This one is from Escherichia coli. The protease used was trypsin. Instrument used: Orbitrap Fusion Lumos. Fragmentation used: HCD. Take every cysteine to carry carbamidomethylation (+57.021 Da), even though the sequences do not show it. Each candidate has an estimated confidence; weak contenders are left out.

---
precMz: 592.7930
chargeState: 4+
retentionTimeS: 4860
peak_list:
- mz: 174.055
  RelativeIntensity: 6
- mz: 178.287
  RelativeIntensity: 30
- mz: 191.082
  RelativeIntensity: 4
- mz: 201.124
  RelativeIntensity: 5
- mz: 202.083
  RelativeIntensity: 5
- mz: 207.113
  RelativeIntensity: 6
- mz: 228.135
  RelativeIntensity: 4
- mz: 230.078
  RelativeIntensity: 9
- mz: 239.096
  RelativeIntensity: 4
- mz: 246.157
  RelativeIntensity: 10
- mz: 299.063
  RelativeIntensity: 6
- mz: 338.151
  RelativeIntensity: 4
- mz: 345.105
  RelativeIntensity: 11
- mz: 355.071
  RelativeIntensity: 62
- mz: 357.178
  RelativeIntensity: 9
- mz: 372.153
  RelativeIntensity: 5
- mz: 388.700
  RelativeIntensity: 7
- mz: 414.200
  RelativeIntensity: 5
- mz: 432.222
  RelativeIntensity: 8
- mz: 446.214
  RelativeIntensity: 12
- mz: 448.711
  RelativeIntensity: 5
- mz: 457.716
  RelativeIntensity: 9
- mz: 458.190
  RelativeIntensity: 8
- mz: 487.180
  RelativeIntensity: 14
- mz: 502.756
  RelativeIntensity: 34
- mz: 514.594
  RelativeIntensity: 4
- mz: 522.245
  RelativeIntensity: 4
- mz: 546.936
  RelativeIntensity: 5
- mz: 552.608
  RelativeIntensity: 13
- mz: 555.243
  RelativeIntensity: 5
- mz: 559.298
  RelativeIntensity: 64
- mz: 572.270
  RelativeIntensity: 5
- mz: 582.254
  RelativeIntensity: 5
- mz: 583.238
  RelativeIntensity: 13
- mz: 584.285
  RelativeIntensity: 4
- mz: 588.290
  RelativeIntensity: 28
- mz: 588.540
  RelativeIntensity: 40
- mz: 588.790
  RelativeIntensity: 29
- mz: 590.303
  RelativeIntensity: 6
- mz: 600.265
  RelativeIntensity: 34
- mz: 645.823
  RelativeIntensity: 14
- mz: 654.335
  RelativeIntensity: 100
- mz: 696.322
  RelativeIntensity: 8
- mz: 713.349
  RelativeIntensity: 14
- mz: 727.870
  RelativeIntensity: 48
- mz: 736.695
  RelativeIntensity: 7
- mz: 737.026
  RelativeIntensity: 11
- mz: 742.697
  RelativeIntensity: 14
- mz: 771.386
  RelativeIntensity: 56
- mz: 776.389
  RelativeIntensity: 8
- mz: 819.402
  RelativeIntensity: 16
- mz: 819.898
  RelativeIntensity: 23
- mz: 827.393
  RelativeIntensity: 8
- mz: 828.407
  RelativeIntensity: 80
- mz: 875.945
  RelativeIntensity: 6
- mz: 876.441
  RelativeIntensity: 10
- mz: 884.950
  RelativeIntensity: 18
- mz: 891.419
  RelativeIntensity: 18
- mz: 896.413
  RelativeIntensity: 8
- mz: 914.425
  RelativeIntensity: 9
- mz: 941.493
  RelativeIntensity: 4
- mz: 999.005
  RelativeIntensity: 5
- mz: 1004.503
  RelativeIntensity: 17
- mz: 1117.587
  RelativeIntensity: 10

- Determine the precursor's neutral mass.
  2367.143 Da. Working: subtract the proton mass 1.00728 from the m/z, then multiply by 4.

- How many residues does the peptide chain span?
  21 residues in total.

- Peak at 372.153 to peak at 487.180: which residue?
  gap=115.027; residue=aspartate (D); residue mass=115.027

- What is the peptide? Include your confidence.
  AANDDLLNSFW(kyn)LLDSEKGEAR, 90%

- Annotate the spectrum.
  - 202.083: internal-NS
- 228.135: internal-LN
- 230.078: internal-ND
- 246.157: y2
- 338.151: internal-FW(kyn)
- 345.105: internal-NDD
- 372.153: b4
- 388.700: y7(2+)
- 432.222: y4
- 446.214: y8(2+)
- 458.190: internal-NDDL
- 487.180: b5
- 502.756: y9(2+)
- 514.594: y13(3+)
- 552.608: y14(3+)
- 559.298: y10(2+)
- 572.270: a6
- 582.254: b6-H2O
- 583.238: b6-NH3
- 588.290: precursor-H2O(4+)
- 588.540: precursor-NH3(4+)
- 588.790: precursor-NH3(4+) M+1
- 590.303: y15(3+)
- 600.265: b6
- 645.823: y11-NH3(2+)
- 654.335: y11(2+)
- 696.322: b7-NH3
- 713.349: b7
- 727.870: y12(2+)
- 742.697: y19(3+)
- 771.386: y13(2+)
- 776.389: y7
- 819.402: y14-H2O(2+)
- 819.898: y14-NH3(2+)
- 827.393: b8
- 828.407: y14(2+)
- 875.945: y15-H2O(2+)
- 876.441: y15-NH3(2+)
- 884.950: y15(2+)
- 891.419: y8
- 896.413: b9-H2O
- 914.425: b9
- 941.493: y16(2+)
- 999.005: y17(2+)
- 1004.503: y9
- 1117.587: y10

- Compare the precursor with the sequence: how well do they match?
  Compared with the calculated m/z (592.7908), the error amounts to +3.6 ppm.

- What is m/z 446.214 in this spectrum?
  For m/z 446.214, the assignment is y8(2+): the last 8 residues (DSEKGEAR), charge 2+.

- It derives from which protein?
  Autonomous glycyl radical cofactor (grcA, P68067), residues 10 to 30.